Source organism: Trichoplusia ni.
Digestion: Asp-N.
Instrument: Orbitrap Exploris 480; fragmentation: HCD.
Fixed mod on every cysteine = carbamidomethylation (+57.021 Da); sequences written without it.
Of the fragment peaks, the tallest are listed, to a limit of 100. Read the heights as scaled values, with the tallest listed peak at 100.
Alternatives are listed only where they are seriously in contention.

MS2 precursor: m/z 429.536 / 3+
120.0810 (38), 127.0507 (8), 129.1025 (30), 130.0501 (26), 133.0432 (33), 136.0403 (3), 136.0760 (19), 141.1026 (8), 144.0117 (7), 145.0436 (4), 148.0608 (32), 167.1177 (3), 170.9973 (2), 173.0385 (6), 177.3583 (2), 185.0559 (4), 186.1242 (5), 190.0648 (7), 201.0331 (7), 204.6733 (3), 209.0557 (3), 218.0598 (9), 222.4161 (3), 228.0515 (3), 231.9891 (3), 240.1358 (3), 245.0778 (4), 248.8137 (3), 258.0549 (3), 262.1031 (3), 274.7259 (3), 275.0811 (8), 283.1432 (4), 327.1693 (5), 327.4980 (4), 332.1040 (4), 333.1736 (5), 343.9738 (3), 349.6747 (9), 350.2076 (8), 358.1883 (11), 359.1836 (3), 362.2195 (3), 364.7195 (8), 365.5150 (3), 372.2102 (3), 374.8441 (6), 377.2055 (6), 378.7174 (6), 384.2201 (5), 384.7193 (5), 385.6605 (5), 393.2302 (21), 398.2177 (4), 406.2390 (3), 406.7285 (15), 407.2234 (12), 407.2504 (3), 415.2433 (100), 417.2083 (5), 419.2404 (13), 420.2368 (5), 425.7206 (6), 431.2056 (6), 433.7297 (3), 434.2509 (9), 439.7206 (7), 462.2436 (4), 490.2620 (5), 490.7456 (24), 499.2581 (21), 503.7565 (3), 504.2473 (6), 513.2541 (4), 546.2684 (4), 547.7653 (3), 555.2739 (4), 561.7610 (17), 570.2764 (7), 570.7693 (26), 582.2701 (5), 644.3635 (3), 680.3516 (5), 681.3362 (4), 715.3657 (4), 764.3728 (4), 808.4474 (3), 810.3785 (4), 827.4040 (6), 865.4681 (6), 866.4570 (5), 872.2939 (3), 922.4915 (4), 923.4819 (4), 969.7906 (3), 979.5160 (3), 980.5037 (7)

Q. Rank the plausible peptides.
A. CGGGKVRYFNE (99%)

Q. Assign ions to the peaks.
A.
120.0810: imm(F)
130.0501: y1-H2O
133.0432: a1
136.0760: imm(Y)
148.0608: y1
190.0648: a2
218.0598: b2
245.0778: y2-NH3
262.1031: y2
275.0811: b3
332.1040: b4
349.6747: b7-NH3++
358.1883: b7++
419.2404: internal VRY
431.2056: b8-NH3++
439.7206: b8++
504.2473: b9-H2O++
513.2541: b9++
555.2739: y10-NH3++
561.7610: b10-NH3++
570.2764: b10++
715.3657: b7
810.3785: y6-NH3
827.4040: y6

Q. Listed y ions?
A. y1, y2 and y6.

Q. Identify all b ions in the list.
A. b2, b3, b4, b7, b8, b9 and b10.